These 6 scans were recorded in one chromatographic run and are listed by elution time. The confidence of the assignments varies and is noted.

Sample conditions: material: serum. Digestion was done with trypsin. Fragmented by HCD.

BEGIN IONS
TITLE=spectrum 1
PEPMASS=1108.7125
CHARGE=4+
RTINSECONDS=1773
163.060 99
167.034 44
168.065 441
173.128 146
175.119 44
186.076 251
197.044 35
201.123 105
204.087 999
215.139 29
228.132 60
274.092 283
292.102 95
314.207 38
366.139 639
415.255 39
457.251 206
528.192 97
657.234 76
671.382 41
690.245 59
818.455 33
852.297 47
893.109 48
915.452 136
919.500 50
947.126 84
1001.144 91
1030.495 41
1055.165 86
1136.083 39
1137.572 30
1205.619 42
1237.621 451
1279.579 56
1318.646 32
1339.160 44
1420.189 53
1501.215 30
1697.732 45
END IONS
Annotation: no assignments
Candidate sequences: unknown

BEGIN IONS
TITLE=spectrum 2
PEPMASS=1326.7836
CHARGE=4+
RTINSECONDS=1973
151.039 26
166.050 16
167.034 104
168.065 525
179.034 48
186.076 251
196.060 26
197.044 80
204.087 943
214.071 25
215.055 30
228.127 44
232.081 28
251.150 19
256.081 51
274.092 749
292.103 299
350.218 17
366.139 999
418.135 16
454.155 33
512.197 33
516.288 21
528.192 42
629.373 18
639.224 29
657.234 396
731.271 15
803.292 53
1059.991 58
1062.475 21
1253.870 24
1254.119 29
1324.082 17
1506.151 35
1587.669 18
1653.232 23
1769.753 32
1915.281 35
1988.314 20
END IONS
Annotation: no assignments
Candidate sequences: no reliable match

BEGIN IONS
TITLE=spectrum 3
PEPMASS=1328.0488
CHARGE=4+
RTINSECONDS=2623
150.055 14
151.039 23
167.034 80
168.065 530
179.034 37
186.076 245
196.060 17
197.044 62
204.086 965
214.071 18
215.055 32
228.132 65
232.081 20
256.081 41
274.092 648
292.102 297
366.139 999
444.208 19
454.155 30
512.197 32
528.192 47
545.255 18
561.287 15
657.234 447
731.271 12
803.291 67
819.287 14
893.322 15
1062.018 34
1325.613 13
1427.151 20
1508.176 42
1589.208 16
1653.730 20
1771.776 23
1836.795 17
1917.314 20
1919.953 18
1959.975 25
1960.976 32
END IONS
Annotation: no assignments
Candidate sequences: none found

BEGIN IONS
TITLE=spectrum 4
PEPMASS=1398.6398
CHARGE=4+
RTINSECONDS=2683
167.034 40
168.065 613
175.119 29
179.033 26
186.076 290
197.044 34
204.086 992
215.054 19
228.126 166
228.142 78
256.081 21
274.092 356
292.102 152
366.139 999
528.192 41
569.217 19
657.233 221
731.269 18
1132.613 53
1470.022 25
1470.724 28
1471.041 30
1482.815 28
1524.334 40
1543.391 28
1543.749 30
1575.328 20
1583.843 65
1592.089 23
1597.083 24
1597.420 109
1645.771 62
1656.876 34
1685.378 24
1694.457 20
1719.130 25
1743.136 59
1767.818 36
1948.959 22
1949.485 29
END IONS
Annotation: no assignments
Candidate sequences: no peptide assigned

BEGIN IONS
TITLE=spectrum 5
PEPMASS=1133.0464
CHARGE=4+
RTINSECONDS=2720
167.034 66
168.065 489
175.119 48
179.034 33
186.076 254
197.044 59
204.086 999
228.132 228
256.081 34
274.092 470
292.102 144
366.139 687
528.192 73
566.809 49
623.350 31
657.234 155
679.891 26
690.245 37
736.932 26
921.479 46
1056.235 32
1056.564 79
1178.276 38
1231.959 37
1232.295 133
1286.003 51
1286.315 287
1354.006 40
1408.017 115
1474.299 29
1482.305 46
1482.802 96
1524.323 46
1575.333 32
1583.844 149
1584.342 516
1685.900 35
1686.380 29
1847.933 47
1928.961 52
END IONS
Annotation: no assignments
Candidate sequences: none found

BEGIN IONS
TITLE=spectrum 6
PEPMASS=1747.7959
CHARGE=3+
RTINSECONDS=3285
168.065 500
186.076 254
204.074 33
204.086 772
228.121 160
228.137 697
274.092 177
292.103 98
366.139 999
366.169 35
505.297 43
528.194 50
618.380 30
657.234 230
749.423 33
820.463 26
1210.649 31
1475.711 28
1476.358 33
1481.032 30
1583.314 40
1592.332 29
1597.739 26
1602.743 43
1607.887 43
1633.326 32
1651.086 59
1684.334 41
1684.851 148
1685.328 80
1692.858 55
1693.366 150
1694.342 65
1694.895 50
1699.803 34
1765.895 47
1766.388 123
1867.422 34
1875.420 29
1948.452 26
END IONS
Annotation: no assignments
Candidate sequences: unidentified